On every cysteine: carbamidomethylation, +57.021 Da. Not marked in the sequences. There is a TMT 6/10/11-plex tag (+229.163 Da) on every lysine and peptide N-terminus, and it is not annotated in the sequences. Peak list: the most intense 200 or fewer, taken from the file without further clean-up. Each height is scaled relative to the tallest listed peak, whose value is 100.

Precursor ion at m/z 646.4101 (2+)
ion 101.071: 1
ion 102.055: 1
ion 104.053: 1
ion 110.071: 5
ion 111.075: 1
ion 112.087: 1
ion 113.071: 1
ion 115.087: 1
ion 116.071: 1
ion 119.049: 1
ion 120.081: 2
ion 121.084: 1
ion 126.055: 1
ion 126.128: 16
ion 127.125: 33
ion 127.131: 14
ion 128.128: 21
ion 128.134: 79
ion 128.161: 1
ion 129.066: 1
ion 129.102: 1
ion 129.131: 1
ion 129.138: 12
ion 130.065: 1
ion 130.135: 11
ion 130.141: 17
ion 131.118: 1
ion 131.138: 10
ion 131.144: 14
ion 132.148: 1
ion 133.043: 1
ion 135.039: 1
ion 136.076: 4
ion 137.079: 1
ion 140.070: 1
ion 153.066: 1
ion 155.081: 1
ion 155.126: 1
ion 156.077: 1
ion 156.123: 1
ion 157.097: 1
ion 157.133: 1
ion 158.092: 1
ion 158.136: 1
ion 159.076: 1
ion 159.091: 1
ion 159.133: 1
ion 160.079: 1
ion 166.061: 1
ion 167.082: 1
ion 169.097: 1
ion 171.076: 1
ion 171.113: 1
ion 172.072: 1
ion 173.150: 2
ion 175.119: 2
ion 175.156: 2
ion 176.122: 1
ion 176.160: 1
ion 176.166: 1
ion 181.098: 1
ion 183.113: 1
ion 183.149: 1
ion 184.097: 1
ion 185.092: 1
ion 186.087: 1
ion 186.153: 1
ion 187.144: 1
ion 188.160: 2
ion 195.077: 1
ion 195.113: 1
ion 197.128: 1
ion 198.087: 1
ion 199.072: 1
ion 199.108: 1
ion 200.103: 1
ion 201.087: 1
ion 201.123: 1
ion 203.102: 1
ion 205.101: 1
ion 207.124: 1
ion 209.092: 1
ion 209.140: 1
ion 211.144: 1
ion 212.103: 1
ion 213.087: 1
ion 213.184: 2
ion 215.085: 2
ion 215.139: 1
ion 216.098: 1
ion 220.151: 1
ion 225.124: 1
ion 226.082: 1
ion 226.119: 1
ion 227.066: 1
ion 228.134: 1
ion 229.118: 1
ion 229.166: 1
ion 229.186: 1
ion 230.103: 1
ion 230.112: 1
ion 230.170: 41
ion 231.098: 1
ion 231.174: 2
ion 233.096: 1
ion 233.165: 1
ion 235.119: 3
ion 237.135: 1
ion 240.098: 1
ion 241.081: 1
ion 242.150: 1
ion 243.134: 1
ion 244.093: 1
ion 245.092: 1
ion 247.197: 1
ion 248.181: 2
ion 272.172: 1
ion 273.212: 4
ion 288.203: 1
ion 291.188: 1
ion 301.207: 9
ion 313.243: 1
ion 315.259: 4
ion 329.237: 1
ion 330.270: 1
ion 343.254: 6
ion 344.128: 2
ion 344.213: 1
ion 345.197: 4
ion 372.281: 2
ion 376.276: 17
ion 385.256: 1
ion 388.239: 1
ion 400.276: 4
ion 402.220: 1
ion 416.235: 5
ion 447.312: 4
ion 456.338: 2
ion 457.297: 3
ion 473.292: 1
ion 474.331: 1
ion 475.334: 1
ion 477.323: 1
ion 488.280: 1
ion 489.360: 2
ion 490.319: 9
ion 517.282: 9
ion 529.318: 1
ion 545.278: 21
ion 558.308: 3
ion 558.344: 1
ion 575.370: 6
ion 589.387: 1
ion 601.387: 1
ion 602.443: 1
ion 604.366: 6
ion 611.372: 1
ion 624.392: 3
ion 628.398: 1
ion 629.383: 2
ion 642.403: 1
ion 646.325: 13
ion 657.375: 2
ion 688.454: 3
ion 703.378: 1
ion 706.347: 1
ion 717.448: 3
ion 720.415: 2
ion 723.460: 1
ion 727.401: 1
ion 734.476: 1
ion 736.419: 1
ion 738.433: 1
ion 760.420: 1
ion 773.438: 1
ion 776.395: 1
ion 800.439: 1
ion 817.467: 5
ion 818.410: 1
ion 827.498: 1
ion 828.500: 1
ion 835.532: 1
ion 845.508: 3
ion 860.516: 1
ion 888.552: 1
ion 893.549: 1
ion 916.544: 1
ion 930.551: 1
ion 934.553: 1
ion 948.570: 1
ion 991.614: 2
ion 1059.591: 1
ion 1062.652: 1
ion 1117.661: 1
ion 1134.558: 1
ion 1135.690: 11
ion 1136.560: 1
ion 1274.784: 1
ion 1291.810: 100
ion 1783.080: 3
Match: AVGFIQAK
Probability: 99%
Modifications: only the fixed ones | Formula: C55[13C]8H104N12[15N]2O14 | Bonds covered: 7 of 7 | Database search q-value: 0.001 | Protein match: Villin-like protein (VILL, O15195) | Measured neutral mass: 1290.806 Da
Identified fragments: 376.276 is y1; 447.312 is y2; 575.370 is y3; 688.454 is y4; 835.532 is y5; 991.614 is y7; 301.207 is b1; 400.276 is b2; 457.297 is b3; 604.366 is b4; 717.448 is b5; 845.508 is b6; 916.544 is b7; 558.344 is y3-NH3; 827.498 is b6-H2O; 273.212 is a1; 372.281 is a2; 888.552 is a7; 1291.810 is prec; 101.071 is imm Q; 120.081 is imm F; 230.170 is cleaved tag; 126.128 is reporter; 127.125 is reporter; 127.131 is reporter; 128.128 is reporter; 128.134 is reporter; 129.131 is reporter; 129.138 is reporter; 130.135 is reporter; 130.141 is reporter; 131.138 is reporter; 131.144 is reporter; 121.084 is imm F M+1; 132.148 is reporter M+1; 231.174 is cleaved tag M+1

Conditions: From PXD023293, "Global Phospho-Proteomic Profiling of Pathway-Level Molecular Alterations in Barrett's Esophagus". The sample originates from Homo sapiens. Digestion: trypsin. Data acquired on Q Exactive HF-X. The software merged each recognised isotope cluster into one peak at charge 1.